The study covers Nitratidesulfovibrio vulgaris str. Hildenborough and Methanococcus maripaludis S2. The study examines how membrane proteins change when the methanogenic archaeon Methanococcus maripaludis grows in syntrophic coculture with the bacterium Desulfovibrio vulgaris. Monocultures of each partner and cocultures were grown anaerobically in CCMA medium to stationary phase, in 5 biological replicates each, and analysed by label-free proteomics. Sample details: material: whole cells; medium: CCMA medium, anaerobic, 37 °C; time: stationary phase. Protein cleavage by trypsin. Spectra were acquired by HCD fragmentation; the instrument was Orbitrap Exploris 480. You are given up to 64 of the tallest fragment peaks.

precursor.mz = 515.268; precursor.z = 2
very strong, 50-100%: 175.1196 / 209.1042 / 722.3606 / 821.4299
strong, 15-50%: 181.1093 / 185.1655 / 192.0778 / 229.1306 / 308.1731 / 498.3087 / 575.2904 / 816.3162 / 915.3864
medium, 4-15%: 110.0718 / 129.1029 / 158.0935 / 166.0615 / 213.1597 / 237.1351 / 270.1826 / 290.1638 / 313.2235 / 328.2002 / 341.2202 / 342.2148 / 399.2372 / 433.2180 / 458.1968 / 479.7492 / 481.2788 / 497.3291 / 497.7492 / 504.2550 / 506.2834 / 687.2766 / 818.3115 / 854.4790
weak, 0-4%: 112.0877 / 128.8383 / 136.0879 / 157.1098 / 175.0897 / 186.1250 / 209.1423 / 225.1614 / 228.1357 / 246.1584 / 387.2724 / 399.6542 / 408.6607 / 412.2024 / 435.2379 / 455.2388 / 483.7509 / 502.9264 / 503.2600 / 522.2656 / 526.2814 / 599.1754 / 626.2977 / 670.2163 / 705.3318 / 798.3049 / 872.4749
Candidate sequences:
  AHVFAAGSNR: almost certain, 99%
Molecular formula: C44H68N16O13
Intensity explained: 62%
Bonds covered: 7 of 9
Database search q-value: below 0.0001
From protein: Uncharacterized protein (Dvul_1773, A0A0H3A914)
Taxon: Nitratidesulfovibrio vulgaris
Explained peaks:
mz,ion
110.0718,H immonium
112.0877,R-NH3 immonium
157.1098,y1-H2O
158.0935,y1-NH3
175.1196,y1
181.1093,a2
209.1042,b2
209.1423,int(HV-CO)
237.1351,int(HV)
290.1638,b3-H2O
308.1731,b3
433.2180,y4
455.2388,b4
479.7492,y9(2+)
504.2550,y5
526.2814,b5
575.2904,y6
705.3318,y7-NH3
722.3606,y7
821.4299,y8